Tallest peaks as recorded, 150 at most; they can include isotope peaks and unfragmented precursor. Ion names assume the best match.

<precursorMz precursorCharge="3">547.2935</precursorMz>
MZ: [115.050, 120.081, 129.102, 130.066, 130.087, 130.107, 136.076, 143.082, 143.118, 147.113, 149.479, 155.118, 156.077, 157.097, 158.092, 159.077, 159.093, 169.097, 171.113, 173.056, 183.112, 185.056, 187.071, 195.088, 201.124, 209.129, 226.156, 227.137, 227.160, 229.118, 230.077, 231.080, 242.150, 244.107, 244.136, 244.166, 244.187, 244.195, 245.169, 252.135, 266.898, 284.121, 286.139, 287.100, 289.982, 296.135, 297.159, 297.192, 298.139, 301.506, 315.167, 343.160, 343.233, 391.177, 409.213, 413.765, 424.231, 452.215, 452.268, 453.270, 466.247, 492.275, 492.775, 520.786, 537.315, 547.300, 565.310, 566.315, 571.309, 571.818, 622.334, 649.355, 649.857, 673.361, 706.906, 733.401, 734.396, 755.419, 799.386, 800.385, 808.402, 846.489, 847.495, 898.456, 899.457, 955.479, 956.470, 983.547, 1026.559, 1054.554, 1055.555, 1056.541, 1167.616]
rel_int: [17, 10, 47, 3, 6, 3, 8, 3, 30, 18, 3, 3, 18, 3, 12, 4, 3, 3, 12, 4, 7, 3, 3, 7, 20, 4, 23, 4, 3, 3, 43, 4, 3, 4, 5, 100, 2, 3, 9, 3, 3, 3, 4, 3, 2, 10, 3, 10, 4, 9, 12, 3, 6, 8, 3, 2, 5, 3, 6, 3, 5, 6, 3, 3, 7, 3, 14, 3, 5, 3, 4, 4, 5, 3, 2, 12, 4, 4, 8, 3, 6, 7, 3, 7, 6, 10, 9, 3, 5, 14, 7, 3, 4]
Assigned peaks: b2 115.050 | imm. F 120.081 | y1-H2O 129.102 | y1-NH3 130.087 | y1-H2O iso1 130.107 | y1 147.113 | imm. W 159.093 | y2-H2O 226.156 | y2-NH3 227.137 | y2-H2O iso1 227.160 | b3 230.077 | b3 iso1 231.080 | y2 244.166 | y2 iso1 245.169 | internal GDL 286.139 | internal TGH 296.135 | a4 315.167 | b4 343.160 | y3 343.233 | internal GWF 391.177 | y8++ 492.275 | y8++ iso1 492.775 | y9++ 520.786 | y10++ 571.309 | y12++ 649.355 | y12++ iso1 649.857 | y6 733.401 | y7 846.489 | y7 iso1 847.495 | y8 983.547
Peptide call: GGDLGVTGHIGWFVPK, 99%
PTMs: none
Formula: C77H114N20O20
Calculated monoisotopic mass: 1638.8518 Da
Mass error: +4.2 ppm
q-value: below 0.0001
From protein: ABC transporter substrate-binding protein (OGH68_22465, A0ABY6IB75)
Position in protein: 120-135
Organism: Streptomyces peucetius
Measured neutral mass: 1638.859 Da
Order taken from the database: G5-V6, G11-F13

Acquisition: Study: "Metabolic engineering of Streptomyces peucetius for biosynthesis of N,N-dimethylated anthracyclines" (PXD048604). Sample: Streptomyces peucetius subsp. caesius. Digested with trypsin. Run on Q Exactive HF, fragmented with HCD.